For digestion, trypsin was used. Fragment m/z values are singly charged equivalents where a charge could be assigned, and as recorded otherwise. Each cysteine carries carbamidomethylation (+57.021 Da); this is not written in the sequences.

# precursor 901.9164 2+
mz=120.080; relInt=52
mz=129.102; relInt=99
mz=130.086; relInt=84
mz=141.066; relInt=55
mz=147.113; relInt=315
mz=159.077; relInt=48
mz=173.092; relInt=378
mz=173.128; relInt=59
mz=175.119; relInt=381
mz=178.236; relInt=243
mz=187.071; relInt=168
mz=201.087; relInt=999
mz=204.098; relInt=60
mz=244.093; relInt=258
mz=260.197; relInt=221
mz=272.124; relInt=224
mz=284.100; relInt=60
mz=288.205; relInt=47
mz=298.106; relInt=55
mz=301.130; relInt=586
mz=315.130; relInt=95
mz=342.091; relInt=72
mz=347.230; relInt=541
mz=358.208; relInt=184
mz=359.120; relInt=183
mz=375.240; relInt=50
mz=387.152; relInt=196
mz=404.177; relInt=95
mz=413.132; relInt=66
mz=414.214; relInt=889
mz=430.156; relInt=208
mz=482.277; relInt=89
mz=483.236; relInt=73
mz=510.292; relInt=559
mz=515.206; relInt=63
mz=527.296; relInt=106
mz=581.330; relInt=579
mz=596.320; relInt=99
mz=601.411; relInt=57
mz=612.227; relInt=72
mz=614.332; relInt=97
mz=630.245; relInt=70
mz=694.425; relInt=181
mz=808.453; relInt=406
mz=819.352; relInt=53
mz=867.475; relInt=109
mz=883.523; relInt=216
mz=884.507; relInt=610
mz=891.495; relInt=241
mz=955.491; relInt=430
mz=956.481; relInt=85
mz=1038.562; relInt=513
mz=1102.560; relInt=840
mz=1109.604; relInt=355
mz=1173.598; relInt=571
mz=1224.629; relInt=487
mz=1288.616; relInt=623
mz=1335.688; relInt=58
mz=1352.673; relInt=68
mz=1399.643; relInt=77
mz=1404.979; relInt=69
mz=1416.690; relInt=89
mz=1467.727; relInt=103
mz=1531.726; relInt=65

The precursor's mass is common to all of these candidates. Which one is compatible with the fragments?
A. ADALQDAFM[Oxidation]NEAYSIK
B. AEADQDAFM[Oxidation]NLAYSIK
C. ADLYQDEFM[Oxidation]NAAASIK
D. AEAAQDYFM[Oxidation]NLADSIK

Result: B, AEADQDAFM[Oxidation]NLAYSIK.

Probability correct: 99%
Assigned peaks:
- 147.113: y1 +K
- 260.197: y2 +I
- 347.230: y3 +S
- 510.292: y4 +Y
- 581.330: y5 +A
- 808.453: y7 +NL
- 955.491: y8 +M[Oxidation]
- 1102.560: y9 +F
- 1173.598: y10 +A
- 1288.616: y11 +D
- 1416.690: y12 +Q
- 1531.726: y13 +D
- 201.087: b2 +AE
- 272.124: b3 +A
- 387.152: b4 +D
- 515.206: b5 +Q
- 630.245: b6 +D
- 129.102: y1-H2O
- 130.086: y1-NH3
- 891.495: y8-CH4SO
- 1038.562: y9-CH4SO
- 1109.604: y10-CH4SO
- 1224.629: y11-CH4SO
- 1399.643: y12-NH3
- 612.227: b6-H2O
- 173.092: a2
- 159.077: int(AD-CO)
- 187.071: int(AD)
- 244.093: int(DQ)
- 315.130: int(ADQ)
- 359.120: int(DQD)
- 430.156: int(ADQD)
- 120.080: F immonium